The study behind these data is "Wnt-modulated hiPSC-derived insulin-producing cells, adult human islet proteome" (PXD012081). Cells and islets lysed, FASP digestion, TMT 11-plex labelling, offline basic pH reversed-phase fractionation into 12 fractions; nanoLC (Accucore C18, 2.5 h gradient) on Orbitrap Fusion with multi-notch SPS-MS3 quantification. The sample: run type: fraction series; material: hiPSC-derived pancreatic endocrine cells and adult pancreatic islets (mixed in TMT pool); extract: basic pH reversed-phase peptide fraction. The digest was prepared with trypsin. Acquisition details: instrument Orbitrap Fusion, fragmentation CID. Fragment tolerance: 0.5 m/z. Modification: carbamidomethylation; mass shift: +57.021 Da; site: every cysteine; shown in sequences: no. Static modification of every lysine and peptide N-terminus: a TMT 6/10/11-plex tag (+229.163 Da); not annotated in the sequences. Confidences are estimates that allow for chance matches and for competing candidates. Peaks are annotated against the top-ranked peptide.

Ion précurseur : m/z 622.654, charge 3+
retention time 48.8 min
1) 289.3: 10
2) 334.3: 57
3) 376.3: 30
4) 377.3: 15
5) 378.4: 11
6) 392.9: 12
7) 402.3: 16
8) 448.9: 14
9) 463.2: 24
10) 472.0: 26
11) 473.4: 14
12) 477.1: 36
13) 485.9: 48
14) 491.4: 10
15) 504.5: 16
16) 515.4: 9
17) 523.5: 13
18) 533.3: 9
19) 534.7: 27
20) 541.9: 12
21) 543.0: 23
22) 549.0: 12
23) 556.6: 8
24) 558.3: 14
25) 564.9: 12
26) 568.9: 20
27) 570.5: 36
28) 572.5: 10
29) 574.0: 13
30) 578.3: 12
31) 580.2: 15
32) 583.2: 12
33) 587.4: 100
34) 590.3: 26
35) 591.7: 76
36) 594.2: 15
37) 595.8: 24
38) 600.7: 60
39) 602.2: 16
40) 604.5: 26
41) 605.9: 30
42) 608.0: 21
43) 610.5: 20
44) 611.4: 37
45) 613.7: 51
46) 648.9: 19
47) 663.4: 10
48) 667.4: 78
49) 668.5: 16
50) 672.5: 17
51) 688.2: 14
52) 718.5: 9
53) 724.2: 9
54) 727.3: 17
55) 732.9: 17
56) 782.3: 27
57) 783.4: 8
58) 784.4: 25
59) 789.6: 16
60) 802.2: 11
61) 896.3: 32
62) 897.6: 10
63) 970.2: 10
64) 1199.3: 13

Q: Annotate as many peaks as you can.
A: 289.3: y2+, 334.3: y6++, 402.3: y3+, 448.9: y8++, 473.4: y4+, 485.9: b7++, 541.9: y9++, 543.0: b8++, 570.5: y10++ or y5+, 600.7: b9++, 648.9: b10++, 667.4: y6+, 668.5: y6+ iso1, 727.3: b5+, 732.9: b12++, 782.3: y7+, 783.4: y7+ iso1, 784.4: b6+, 789.6: b13++, 896.3: y8+

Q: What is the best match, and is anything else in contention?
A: TGPQNGWNDPPALNR
Estimated confidence: 99%

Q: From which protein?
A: Protein transport protein Sec31A (SEC31A, O94979), residues 989 to 1003.

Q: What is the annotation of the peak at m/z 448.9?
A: The peak at m/z 448.9 comes from y8++, that is, the last 8 residues (NDPPALNR), charge 2+.

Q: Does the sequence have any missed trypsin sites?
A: No.